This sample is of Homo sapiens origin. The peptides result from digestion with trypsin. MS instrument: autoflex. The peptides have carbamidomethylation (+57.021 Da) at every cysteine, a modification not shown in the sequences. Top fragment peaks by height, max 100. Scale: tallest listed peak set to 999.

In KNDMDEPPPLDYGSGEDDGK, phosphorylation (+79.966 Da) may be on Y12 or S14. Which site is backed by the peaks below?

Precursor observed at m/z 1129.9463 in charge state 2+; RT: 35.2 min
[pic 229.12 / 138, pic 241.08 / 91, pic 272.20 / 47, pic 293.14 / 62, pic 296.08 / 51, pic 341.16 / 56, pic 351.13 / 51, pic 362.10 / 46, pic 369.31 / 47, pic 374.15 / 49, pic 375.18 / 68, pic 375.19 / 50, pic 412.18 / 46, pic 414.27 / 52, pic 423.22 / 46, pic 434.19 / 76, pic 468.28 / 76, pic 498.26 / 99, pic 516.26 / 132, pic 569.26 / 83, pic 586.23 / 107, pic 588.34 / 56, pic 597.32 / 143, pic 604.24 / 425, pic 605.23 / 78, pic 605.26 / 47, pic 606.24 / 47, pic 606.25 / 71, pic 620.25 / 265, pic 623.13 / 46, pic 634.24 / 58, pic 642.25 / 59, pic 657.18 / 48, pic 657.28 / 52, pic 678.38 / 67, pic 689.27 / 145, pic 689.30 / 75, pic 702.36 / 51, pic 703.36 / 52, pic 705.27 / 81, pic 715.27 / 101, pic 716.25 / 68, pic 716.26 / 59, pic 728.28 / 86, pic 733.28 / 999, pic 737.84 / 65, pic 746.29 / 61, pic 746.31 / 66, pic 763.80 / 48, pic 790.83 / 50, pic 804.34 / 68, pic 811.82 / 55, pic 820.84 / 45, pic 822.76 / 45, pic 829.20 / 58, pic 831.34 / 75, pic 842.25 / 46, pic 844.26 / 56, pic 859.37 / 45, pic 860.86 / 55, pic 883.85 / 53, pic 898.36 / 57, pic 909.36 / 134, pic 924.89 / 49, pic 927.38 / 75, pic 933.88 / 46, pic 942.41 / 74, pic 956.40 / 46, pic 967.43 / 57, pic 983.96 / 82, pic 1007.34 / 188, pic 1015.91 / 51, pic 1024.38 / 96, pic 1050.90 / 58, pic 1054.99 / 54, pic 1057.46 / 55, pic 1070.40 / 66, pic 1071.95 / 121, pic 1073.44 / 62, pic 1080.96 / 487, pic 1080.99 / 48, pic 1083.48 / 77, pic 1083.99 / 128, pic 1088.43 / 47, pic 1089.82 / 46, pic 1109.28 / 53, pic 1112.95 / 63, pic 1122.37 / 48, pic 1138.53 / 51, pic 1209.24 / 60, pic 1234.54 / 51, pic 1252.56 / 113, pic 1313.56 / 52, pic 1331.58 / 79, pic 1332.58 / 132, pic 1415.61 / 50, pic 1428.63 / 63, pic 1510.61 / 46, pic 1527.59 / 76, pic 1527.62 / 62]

ion(s): y8 at 844.26 and b12 at 1415.61 | fits: S14 | does not fit: Y12. The modified residue is S14: KNDMDEPPPLDYGS(ph)GEDDGK.

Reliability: very high, 99%
Identified fragments: 229.12 = internal-LD, 362.10 = internal-DMD, 423.22 = internal-PPLD, 434.19 = y4, 569.26 = b10++, 586.23 = b5-H2O, 604.24 = b5, 620.25 = y6, 689.27 = y7-H3PO4, 715.27 = y13++, 716.26 = b6-NH3, 733.28 = b6, 746.29 = y8-H3PO4, 763.80 = y14++, 811.82 = b14-NH3++, 844.26 = y8, 909.36 = b8-H2O, 927.38 = b8, 1007.34 = y9, 1024.38 = y10-H3PO4, 1080.96 = parent-H3PO4++, 1122.37 = y10, 1234.54 = b11-H2O, 1252.56 = b11, 1331.58 = y13-H3PO4, 1415.61 = b12, 1428.63 = y14-H3PO4